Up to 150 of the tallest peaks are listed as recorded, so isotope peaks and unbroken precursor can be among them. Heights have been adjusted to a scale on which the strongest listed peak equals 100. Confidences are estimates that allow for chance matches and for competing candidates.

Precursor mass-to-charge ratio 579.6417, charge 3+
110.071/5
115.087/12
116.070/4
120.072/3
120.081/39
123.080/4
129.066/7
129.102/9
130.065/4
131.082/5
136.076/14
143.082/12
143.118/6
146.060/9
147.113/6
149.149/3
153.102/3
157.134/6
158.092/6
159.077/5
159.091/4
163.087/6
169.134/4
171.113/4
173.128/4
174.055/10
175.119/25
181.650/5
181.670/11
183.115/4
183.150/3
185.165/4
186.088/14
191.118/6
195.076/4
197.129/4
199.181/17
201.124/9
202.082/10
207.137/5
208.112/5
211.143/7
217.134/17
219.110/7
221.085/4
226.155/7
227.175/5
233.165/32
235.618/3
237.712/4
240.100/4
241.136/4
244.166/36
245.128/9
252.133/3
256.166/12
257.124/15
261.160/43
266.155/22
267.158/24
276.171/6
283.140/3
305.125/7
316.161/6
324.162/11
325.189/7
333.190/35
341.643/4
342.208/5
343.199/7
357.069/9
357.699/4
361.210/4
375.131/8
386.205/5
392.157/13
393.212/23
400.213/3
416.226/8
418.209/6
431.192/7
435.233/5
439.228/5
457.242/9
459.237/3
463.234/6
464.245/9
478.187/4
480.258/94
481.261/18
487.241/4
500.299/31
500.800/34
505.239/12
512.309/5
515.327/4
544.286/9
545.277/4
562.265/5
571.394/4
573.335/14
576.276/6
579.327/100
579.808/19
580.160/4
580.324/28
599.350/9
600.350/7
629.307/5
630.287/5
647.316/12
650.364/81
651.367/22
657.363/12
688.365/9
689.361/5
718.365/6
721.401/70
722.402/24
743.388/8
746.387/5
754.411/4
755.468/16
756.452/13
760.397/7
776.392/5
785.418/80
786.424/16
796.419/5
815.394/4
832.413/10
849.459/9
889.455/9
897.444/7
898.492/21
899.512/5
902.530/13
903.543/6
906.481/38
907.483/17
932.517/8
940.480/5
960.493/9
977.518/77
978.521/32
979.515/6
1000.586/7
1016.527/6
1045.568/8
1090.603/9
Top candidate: AALSNW(+3.99)IAGQAAVFGTR, probability 90%
Modified residues: oxidation to kynurenine on W6
Molecular formula: C77H121N23O23
Calculated monoisotopic mass: 1735.9006 Da
Cleavages seen: 14 of 16
Observed mass: 1735.903 Da
Order taken from the database: A12-V13
Peak identities: a2 (115.087); Imm-F (120.081); internal AG (129.066); internal GT-CO (131.082); b2 (143.082); internal AV-CO (143.118); y1-NH3 (158.092); internal GT (159.077); Imm-W (159.091); internal AV (171.113); internal LS-CO (173.128); y1 (175.119); internal LS-H2O (183.115); internal GQ (186.088); internal LS (201.124); internal SN (202.082); b3 (256.166); internal AGQ (257.124); y2 (276.171); internal NW(+3.99) (305.125); y3-NH3 (316.161); b4-H2O (325.189); y3 (333.190); b4 (343.199); internal ALSN (386.205); internal SNW(+3.99) (392.157); y8-H2O^2 (416.226); internal NW(+3.99)I (418.209); b5-H2O (439.228); b5 (457.242); y4-NH3 (463.234); y4 (480.258); y4 M+1 (481.261); internal LSNW(+3.99) (505.239); b6-H2O (629.307); b6-NH3 (630.287); b6 (647.316); y6 (650.364); y6 M+1 (651.367); y7 (721.401); y7 M+1 (722.402); b7 (760.397); y8 (849.459); y9-NH3 (889.455); y9 (906.481); y9 M+1 (907.483); y10-NH3 (960.493); y10 (977.518); y10 M+1 (978.521); b10 (1016.527); y11 (1090.603)

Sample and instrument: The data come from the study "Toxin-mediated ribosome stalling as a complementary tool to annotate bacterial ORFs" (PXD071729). Sample organism: Mycobacterium tuberculosis H37Rv. The proteins were cleaved with trypsin. The instrument used was Orbitrap Eclipse.